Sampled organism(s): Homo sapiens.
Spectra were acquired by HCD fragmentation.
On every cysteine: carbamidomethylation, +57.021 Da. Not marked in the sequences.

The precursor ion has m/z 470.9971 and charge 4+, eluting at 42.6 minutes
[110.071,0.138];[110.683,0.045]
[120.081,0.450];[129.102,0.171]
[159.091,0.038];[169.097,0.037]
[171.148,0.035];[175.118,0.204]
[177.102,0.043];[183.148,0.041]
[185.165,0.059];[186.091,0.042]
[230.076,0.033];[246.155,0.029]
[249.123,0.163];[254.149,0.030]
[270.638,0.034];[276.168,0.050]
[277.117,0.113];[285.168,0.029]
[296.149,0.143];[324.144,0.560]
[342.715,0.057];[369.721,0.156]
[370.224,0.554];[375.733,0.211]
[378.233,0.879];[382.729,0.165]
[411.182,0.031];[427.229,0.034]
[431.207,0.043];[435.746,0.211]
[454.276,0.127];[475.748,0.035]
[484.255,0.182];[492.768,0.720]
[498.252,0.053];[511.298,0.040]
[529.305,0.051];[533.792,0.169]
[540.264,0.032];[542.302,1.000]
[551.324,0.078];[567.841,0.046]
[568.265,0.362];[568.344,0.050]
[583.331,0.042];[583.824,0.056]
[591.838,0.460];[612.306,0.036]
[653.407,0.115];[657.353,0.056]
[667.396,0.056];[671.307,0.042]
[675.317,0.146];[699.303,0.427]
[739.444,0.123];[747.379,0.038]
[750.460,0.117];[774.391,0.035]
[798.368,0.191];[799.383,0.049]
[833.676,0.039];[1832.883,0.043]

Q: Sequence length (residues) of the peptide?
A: 16 residues in total.

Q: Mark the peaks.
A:
mz,ion
342.72,y6^2+
378.23,y7^2+
435.75,y8^2+
492.77,y9^2+
542.30,y10^2+
591.84,y11^2+
657.35,y12^2+
324.14,b2
568.27,b4
699.30,b5
798.37,b6
667.40,y6-17
369.72,y7-17^2+
427.23,y8-17^2+
484.26,y9-17^2+
533.79,y10-17^2+
583.33,y11-17^2+
296.15,a2
230.08,int. ND
285.17,int. AGR
431.21,int. WPF
110.07,H immonium
120.08,F immonium
159.09,W immonium

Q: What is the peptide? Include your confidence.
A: {"HWPFMVVNDAGRPKVQ": "very likely"}

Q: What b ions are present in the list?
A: b2, b4, b5 and b6.